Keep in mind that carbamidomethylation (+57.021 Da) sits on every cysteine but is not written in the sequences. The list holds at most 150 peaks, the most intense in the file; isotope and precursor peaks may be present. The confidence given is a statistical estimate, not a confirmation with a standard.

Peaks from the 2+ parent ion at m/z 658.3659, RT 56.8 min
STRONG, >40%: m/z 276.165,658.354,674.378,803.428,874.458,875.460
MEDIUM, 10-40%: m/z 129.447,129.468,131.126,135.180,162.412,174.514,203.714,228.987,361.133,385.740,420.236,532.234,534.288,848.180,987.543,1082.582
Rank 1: AGVTLAELIGDTR - probable
Mods: none
Theoretical neutral mass: 1314.7143 Da
Mass error: +2.2 ppm
Backbone bonds with an ion: 5 of 12
Neutral mass: 1314.717 Da
Annotated peaks: y2 = 276.165, y6 = 674.378, y7 = 803.428, y8 = 874.458, y8 isotope = 875.460, y9 = 987.543

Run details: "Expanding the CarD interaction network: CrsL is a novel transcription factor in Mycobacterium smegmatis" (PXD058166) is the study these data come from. Taxon: Mycolicibacterium smegmatis. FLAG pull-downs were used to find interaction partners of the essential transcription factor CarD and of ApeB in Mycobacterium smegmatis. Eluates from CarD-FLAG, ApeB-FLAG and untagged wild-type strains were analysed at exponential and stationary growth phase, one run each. Recorded for this sample: material: cells; genotype: wild type (untagged); time: stationary phase (24 h); medium: Middlebrook 7H9 with 0.2% glycerol and 0.05% Tween 80; extract: anti-FLAG immunoprecipitation eluate. enzyme=trypsin. Which instrument and fragmentation? Orbitrap Fusion Lumos and HCD.